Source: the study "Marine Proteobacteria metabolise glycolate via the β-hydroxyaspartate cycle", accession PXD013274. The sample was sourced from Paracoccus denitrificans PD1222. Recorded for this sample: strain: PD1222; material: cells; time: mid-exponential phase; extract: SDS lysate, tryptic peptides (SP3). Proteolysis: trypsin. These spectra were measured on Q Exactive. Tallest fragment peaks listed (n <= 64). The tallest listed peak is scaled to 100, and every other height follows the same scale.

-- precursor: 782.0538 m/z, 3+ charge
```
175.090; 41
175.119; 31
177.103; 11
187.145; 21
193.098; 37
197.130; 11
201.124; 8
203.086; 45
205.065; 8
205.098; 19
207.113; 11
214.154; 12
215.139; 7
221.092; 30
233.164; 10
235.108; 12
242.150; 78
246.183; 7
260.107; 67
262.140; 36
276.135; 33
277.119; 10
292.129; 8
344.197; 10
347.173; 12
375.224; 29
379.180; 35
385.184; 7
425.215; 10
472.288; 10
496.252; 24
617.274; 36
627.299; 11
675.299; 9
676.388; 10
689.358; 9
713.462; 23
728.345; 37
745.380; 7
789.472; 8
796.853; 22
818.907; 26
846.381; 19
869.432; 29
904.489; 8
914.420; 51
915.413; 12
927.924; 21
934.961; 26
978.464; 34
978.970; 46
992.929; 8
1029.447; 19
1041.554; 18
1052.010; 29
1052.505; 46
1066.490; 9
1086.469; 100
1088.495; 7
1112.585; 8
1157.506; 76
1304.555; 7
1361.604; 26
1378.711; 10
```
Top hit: GAIFSMTMQGAHAHDISTILDK
Est. probability: 0.99
Other candidates: none
PTMs: none | Intensity explained: 30% | Bond coverage: 13 of 21 | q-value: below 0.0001 | Protein: Cysteine desulfurase (Pden_3970, A1B942) | Residues: 329-350 | Organism: Paracoccus denitrificans | Order not shown by the fragments: G1-I3, M8-Q9, G10-H12, S17-I19, D21-K22
Fragment matches:
```
175.090; 41 <unassigned>
175.119; 31 <unassigned>
177.103; 11 <unassigned>
187.145; 21 <unassigned>
193.098; 37 <unassigned>
197.130; 11 <unassigned>
201.124; 8 <unassigned>
203.086; 45 <unassigned>
205.065; 8 <unassigned>
205.098; 19 <unassigned>
207.113; 11 <unassigned>
214.154; 12 <a3>
215.139; 7 <unassigned>
221.092; 30 <unassigned>
233.164; 10 <unassigned>
235.108; 12 <unassigned>
242.150; 78 <b3>
246.183; 7 <unassigned>
260.107; 67 <unassigned>
262.140; 36 <y2>
276.135; 33 <unassigned>
277.119; 10 <unassigned>
292.129; 8 <unassigned>
344.197; 10 <unassigned>
347.173; 12 <unassigned>
375.224; 29 <y3>
379.180; 35 <unassigned>
385.184; 7 <unassigned>
425.215; 10 <unassigned>
472.288; 10 <unassigned>
496.252; 24 <unassigned>
617.274; 36 <unassigned>
627.299; 11 <unassigned>
675.299; 9 <unassigned>
676.388; 10 <y6>
689.358; 9 <y13^2+>
713.462; 23 <unassigned>
728.345; 37 <unassigned>
745.380; 7 <unassigned>
789.472; 8 <y7>
796.853; 22 <unassigned>
818.907; 26 <y15^2+>
846.381; 19 <unassigned>
869.432; 29 <y16^2+>
904.489; 8 <y8>
914.420; 51 <unassigned>
915.413; 12 <unassigned>
927.924; 21 <unassigned>
934.961; 26 <y17^2+>
978.464; 34 <y18^2+>
978.970; 46 <y18^2+ 13C>
992.929; 8 <unassigned>
1029.447; 19 <unassigned>
1041.554; 18 <y9>
1052.010; 29 <y19^2+>
1052.505; 46 <y19^2+ 13C>
1066.490; 9 <unassigned>
1086.469; 100 <unassigned>
1088.495; 7 <unassigned>
1112.585; 8 <y10>
1157.506; 76 <unassigned>
1304.555; 7 <unassigned>
1361.604; 26 <unassigned>
1378.711; 10 <unassigned>
```